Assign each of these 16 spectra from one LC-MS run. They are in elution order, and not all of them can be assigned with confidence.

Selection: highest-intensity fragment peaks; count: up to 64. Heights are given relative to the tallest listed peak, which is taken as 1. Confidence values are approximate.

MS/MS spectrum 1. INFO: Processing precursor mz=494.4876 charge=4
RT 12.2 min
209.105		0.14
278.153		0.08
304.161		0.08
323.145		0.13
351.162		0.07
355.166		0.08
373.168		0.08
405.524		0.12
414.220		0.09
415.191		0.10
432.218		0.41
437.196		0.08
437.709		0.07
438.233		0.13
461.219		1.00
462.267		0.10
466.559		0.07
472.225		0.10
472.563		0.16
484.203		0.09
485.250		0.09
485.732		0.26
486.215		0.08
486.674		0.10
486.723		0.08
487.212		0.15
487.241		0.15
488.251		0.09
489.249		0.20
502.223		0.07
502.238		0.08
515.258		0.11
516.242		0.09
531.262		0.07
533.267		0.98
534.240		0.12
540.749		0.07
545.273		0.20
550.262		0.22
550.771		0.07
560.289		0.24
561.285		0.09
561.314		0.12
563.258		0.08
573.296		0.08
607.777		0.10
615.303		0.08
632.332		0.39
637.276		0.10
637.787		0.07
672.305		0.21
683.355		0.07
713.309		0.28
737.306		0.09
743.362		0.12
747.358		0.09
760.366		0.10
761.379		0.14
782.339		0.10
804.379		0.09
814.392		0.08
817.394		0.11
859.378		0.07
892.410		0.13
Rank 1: no peptide assigned
Seems to contain ions of: AHNPNGHLKEDEVTQER [z=4] - b2 (209.11), y2 (304.16), b3 (323.15), y3 (432.22), y4 (533.27), b5 (534.24), y5 (632.33), y6 (761.38)

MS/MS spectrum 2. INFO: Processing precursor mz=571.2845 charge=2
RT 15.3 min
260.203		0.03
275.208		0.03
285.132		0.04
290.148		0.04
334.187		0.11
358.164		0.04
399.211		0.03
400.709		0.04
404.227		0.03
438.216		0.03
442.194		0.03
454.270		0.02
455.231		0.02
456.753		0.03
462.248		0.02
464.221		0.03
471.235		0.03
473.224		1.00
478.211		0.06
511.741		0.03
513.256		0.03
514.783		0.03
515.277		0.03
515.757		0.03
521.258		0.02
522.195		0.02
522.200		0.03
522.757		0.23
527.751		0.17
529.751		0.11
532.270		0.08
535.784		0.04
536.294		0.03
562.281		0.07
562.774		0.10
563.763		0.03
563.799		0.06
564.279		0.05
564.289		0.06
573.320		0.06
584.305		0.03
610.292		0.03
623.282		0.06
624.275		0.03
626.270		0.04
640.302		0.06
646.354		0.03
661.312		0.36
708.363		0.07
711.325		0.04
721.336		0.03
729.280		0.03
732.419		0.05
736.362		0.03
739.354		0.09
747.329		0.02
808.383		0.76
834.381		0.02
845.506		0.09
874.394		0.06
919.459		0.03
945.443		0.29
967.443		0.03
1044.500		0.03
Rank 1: PVHFEEIDR
P(correct): 0.90
Fragment ions: int. HF (285.13), y2 (290.15), b3 (334.19), y7-H2O^2 (464.22), y7^2 (473.22), y8^2 (522.76), y4 (532.27), precursor-H2O^2 (562.28), precursor-NH3^2 (562.77), b5 (610.29), y5 (661.31), b6-H2O (721.34), b6 (739.35), y6 (808.38), y7 (945.44), b8 (967.44), y8 (1044.50)

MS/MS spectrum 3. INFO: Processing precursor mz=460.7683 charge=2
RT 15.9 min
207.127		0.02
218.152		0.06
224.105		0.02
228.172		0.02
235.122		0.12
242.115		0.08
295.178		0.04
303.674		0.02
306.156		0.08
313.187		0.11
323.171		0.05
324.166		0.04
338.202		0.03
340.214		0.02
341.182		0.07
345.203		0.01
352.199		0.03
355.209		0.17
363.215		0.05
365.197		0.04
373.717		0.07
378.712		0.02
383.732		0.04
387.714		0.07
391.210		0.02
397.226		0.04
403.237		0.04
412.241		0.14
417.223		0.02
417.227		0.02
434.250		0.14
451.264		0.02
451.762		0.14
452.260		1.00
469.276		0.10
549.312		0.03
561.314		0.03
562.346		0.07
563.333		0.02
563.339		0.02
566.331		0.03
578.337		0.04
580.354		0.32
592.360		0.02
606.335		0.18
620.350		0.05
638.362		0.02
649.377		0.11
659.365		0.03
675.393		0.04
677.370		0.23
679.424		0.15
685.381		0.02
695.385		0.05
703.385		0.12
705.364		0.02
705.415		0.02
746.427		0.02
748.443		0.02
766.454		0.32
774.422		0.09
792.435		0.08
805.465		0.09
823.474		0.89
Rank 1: PGSVKPHAK
P(correct): 0.90
Fragment ions: y2 (218.15), b3-H2O (224.11), int. VK (228.17), b3 (242.12), int. PHA (306.16), a4 (313.19), b4-H2O (323.17), y6^2 (340.21), b4 (341.18), b7^2 (352.20), y3 (355.21), int. KPH (363.22), b8-H2O^2 (378.71), y7^2 (383.73), b8^2 (387.71), y8-H2O^2 (403.24), y8^2 (412.24), y4-H2O (434.25), b5-H2O (451.26), precursor-H2O^2 (451.76), y4 (452.26), b5 (469.28), y5-NH3 (563.33), b6 (566.33), y5 (580.35), a7 (675.39), y6 (679.42), b7-H2O (685.38), b7 (703.39), a8 (746.43), y7-H2O (748.44), y7 (766.45), b8 (774.42), y8-H2O (805.47), y8 (823.47)

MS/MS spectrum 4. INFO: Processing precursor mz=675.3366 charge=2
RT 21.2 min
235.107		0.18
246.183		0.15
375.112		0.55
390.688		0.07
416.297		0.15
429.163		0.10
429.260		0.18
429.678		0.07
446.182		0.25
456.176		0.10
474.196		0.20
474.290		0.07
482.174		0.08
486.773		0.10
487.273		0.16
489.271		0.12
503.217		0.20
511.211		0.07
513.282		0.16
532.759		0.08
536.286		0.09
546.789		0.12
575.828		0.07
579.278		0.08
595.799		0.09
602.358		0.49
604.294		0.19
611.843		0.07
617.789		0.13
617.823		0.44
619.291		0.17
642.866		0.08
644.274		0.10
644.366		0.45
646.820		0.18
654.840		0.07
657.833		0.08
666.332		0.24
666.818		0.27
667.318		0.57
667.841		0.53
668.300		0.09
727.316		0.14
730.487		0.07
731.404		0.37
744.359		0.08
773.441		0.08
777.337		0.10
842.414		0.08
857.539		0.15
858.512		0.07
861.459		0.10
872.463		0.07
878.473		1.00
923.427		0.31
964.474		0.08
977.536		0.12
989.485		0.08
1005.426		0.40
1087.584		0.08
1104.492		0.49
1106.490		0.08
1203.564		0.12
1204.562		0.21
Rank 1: DFDDQRVEVVK
P(correct): 0.95
Fragment ions: a2 (235.11), y2 (246.18), y7^2 (429.26), y4 (474.29), y8^2 (486.77), b8^2 (503.22), y10^2 (617.82), precursor-H2O^2 (666.33), precursor-NH3^2 (666.82), b8 (1005.43), y9 (1087.58), b9 (1104.49), b10 (1203.56)
Apparently also in the isolation window: GSDDVFEGEIRK [z=2] - b4 (375.11), y3 (416.30), y5 (602.36), y6 (731.40), y7 (878.47), y8 (977.54)

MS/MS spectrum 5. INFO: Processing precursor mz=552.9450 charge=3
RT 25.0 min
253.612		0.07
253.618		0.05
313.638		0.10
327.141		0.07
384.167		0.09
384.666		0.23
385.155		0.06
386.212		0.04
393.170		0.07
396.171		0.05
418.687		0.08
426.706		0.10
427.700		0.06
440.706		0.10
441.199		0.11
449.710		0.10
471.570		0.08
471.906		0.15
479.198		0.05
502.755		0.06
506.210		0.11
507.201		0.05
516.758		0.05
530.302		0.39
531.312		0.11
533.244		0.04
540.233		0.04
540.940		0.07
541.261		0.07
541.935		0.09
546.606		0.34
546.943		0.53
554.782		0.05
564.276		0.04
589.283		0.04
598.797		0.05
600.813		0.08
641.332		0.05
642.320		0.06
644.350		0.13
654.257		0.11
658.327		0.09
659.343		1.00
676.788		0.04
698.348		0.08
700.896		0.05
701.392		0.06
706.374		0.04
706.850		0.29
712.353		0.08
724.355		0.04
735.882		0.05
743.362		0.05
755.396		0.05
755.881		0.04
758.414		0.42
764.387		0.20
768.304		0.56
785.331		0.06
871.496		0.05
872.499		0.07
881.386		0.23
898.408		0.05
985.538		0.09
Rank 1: unknown
Seems to contain ions of: QSGNHFNIVENQLR [z=3] - y4 (530.30), y5 (659.34), y6 (758.41), b7 (785.33), y7 (871.50), y8 (985.54)

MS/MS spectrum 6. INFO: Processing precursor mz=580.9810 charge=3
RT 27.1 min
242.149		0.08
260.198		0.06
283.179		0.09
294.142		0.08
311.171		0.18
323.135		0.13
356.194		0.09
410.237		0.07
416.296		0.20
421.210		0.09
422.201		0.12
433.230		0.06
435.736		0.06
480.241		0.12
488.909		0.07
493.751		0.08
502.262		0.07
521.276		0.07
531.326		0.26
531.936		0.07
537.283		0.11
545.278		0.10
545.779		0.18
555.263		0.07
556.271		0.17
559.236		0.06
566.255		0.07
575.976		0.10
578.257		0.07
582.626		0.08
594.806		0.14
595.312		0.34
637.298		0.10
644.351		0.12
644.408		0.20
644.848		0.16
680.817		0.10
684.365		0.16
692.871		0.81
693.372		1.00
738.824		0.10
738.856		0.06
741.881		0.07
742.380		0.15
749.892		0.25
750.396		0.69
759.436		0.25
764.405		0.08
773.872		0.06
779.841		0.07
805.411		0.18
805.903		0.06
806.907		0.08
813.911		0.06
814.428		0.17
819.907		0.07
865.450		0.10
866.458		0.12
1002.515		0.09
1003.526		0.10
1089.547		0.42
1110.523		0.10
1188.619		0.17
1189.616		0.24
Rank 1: unidentified
Seems to contain ions of: IQNPVVSNEDLDKIR [z=3] - b2 (242.15), b3 (356.19), y3 (416.30), y4 (531.33), y5 (644.41), y6 (759.44), y8 (1002.52), y9 (1089.55), y10 (1188.62)

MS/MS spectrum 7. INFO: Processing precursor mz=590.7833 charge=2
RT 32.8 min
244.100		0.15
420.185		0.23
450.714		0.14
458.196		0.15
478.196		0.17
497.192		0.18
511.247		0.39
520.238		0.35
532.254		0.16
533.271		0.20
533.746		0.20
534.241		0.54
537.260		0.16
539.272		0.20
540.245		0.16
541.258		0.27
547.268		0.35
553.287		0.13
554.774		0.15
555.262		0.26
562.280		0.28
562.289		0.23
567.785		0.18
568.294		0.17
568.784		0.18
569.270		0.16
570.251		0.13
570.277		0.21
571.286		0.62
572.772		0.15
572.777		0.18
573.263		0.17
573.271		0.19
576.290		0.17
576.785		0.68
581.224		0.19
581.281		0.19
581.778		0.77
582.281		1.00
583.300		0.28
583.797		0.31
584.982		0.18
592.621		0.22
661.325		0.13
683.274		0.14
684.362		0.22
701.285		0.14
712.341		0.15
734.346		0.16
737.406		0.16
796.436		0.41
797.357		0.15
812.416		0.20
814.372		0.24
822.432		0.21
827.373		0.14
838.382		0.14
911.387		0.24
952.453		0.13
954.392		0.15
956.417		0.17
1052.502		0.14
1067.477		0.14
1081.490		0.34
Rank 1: no confident match

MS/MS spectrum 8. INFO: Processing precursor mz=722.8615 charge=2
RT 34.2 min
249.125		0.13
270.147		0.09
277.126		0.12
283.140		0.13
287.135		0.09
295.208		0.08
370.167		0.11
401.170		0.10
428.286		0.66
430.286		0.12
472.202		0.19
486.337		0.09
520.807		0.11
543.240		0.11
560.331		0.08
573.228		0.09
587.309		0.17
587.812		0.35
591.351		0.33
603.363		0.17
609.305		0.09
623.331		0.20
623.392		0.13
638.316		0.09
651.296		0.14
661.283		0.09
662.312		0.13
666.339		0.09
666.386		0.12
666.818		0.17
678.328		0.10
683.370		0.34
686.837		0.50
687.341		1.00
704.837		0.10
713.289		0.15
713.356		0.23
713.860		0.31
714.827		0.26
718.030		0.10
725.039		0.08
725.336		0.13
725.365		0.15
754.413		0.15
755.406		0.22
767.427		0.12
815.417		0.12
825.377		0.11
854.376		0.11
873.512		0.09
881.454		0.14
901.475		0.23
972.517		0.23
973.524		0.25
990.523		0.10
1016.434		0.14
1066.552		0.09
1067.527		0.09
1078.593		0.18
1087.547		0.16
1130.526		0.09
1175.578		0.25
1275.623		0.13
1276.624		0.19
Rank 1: no peptide assigned
Seems to contain ions of: APTSDAFYYPLAK [z=2] - b3 (270.15), y4 (428.29), b5 (472.20), b6 (543.24), y5 (591.35), y6 (754.41), y8 (972.52), b9 (1016.43), y9 (1087.55), y11 (1275.62)

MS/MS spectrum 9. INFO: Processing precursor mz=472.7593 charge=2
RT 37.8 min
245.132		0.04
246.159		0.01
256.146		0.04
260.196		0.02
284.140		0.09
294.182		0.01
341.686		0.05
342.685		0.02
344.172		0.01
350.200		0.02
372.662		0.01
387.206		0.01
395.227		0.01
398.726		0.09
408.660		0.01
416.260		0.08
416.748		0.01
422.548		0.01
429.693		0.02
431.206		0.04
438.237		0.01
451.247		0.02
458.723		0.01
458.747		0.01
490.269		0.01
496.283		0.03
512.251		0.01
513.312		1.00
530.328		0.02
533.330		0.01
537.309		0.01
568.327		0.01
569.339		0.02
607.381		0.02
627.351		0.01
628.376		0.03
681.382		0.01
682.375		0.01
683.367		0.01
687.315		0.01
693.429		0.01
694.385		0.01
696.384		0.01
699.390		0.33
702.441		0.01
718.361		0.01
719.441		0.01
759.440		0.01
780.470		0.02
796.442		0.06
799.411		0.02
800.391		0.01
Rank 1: none found
Seems to contain ions of: FPWPGIAR [z=2] - y4 (416.26), b3 (431.21), y5 (513.31), y6 (699.39), y7 (796.44)

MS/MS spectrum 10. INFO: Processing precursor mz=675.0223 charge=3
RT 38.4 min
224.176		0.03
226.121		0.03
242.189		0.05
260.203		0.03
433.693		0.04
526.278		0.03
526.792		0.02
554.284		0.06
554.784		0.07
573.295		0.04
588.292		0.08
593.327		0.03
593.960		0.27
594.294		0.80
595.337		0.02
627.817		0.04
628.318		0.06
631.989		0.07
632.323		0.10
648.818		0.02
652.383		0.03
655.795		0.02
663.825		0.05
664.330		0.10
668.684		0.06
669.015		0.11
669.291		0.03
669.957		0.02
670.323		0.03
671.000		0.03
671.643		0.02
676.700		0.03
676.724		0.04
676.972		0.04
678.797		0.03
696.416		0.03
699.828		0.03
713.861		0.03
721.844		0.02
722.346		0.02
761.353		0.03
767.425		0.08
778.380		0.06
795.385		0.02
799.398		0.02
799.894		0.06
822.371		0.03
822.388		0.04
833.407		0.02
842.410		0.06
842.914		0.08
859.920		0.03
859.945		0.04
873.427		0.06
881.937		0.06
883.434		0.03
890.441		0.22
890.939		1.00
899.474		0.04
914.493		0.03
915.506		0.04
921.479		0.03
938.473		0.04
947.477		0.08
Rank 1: unassigned

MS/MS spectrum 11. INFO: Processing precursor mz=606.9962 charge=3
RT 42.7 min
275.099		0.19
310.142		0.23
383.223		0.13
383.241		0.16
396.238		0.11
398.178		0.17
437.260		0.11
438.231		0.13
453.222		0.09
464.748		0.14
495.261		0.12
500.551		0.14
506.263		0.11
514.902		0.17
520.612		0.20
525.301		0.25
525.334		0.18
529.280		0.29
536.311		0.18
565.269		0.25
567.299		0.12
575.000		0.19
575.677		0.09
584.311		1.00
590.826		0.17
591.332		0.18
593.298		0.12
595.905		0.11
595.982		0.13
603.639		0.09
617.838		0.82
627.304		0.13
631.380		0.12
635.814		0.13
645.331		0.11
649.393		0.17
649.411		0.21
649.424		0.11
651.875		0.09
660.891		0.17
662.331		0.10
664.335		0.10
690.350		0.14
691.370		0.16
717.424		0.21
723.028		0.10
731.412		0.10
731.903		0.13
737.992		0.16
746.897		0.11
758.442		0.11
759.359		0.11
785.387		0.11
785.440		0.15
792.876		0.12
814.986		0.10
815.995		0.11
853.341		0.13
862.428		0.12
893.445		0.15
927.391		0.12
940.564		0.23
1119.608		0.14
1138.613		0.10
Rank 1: not identified

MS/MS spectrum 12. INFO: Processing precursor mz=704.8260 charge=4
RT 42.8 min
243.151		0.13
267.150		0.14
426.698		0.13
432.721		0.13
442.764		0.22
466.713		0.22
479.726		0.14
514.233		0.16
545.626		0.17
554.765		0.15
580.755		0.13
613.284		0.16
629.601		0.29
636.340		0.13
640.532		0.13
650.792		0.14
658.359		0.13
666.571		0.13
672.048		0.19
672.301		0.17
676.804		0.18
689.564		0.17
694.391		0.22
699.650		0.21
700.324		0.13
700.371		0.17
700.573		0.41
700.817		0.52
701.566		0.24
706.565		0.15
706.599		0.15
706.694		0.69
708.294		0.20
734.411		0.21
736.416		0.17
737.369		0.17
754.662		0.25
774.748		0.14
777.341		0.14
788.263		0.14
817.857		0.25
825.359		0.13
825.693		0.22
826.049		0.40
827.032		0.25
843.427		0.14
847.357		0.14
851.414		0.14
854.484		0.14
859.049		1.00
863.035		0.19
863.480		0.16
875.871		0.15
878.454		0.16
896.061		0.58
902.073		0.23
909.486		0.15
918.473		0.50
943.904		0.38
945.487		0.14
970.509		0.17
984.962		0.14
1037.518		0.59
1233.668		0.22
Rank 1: unassigned

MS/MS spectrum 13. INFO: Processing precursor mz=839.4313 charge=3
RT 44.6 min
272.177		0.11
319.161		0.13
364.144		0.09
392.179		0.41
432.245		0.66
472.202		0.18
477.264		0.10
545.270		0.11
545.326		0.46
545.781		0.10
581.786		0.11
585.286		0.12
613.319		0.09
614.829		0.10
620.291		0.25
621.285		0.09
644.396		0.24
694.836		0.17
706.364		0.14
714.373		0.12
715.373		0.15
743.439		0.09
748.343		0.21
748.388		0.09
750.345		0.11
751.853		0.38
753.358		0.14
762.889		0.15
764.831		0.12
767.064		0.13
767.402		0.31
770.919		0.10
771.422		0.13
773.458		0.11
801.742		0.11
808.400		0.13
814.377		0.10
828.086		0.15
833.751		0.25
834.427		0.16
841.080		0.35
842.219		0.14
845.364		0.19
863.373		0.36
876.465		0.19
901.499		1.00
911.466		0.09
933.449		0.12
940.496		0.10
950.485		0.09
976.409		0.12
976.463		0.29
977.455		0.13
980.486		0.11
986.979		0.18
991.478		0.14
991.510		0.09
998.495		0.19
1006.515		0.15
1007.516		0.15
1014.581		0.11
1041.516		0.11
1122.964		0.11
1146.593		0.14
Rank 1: unidentified

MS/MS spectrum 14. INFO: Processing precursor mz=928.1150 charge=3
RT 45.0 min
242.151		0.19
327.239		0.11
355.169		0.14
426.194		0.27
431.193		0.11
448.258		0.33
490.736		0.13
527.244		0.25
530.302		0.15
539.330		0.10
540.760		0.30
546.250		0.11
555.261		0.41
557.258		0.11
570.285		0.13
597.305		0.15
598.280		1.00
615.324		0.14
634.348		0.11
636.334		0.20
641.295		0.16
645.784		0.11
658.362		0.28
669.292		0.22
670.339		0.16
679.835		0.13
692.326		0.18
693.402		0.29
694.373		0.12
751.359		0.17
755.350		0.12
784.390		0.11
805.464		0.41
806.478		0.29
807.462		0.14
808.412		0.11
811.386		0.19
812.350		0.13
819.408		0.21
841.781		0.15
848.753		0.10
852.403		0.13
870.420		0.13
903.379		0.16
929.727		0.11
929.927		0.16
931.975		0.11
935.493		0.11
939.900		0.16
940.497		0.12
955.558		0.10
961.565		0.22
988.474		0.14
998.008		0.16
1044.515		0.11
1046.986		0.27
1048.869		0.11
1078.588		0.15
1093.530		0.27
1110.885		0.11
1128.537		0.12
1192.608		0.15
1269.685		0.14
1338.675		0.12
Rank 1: unidentified

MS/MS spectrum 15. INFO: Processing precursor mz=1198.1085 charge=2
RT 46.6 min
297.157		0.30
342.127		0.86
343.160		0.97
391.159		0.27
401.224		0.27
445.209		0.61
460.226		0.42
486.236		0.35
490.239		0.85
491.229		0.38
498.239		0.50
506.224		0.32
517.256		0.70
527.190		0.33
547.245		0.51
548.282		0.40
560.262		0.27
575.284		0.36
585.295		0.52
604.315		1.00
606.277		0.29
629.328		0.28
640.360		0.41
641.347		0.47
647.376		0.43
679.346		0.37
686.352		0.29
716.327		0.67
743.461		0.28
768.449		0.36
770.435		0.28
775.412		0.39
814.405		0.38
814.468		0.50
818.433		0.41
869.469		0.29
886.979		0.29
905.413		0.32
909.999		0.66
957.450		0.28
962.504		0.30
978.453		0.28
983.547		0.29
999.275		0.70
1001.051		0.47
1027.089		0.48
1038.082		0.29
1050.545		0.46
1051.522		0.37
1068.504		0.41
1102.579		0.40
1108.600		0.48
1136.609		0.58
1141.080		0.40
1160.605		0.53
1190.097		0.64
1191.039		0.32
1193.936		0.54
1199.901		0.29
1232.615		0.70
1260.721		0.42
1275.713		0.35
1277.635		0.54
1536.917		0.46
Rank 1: no peptide assigned

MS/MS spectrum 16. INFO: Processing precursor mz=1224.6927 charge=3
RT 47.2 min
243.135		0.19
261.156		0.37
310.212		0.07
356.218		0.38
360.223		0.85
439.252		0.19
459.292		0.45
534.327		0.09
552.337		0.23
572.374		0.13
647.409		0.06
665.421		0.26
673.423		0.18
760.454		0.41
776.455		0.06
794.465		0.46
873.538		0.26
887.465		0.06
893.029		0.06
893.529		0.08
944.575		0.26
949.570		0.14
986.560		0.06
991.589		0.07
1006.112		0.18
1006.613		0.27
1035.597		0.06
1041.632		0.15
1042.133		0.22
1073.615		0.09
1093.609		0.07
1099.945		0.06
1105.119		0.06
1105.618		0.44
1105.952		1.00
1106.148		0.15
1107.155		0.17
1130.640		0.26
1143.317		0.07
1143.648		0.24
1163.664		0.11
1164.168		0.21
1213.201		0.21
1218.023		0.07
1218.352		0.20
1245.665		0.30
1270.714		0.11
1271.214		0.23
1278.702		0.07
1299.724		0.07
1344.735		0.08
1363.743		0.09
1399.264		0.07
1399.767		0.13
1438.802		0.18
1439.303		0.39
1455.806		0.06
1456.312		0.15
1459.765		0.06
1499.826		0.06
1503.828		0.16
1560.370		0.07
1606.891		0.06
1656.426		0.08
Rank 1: none found
Seems to contain ions of: ELLPVLEPVAQSGKPLLIIAEDVDGEALSTLVVNK [z=3] - b2 (243.14), y2 (261.16), b3 (356.22), y3 (360.22), y4 (459.29), b5 (552.34), y5 (572.37), b6 (665.42), y6 (673.42), y7 (760.45), b7 (794.47), y8 (873.54), y9 (944.58), y10 (1073.62), y11 (1130.64), y12 (1245.67), y13 (1344.74), y14 (1459.77)

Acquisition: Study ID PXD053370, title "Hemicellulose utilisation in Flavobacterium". The sample was obtained from Flavobacterium sp. F52. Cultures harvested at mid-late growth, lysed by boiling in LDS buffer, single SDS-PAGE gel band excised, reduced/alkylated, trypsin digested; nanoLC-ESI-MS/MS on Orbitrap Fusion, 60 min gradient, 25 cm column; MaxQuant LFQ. Sample details: strain: DSM2064 (UW101); material: whole cells; medium: minimal A medium with xyloglucan. Protease: trypsin. MS instrument: Orbitrap Fusion.